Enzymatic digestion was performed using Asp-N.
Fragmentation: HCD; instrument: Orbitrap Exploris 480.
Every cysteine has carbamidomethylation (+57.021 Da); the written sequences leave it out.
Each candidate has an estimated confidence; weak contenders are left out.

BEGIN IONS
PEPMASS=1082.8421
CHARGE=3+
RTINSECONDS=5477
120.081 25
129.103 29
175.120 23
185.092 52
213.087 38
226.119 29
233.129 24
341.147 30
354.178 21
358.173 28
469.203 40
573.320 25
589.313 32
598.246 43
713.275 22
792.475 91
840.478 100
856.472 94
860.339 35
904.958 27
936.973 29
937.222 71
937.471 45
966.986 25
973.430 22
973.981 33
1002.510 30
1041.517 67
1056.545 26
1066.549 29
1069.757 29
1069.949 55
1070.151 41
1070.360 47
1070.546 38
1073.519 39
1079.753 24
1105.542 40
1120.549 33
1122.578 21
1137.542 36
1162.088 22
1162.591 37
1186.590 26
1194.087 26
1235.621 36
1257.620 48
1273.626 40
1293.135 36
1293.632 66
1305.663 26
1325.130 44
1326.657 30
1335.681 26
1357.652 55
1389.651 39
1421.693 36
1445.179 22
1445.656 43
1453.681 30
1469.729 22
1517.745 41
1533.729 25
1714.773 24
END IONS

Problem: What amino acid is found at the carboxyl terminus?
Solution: Residue: arginine (R).

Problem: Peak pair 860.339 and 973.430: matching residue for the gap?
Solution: A gap of 113.091 fits leucine or isoleucine (L/I), residue mass 113.084.

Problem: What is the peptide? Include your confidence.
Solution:
#1 DPQQEDFLQGRMPGNPYSSNEPGIGPLM(+15.99)R (0.95)

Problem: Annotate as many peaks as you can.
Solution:
856.472,y8
792.475,y8-CH4SO
1041.517,y20-CH4SO²⁺
1293.632,y24-CH4SO²⁺+i
1357.652,y25-CH4SO²⁺
185.092,a2
1325.130,y24²⁺
598.246,b5
1445.656,b12
1273.626,y12
1105.542,y21-CH4SO²⁺
469.203,b4
1389.651,y25²⁺
1073.519,y20²⁺
213.087,b2
1162.591,y22-CH4SO²⁺+i
1137.542,y21²⁺
1421.693,y26-CH4SO²⁺
1293.135,y24-CH4SO²⁺
860.339,b7
589.313,y5
1453.681,y26²⁺
341.147,b3
1186.590,y11
1194.087,y22²⁺
120.081,immonium F
1533.729,y14
175.120,y1
1445.179,y26-NH3²⁺
973.430,b8
713.275,b6
1162.088,y22-CH4SO²⁺
354.178,internal PQQ

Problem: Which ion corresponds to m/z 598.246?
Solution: Peak m/z 598.246 -> b5: the first 5 residues (DPQQE), charge 1+.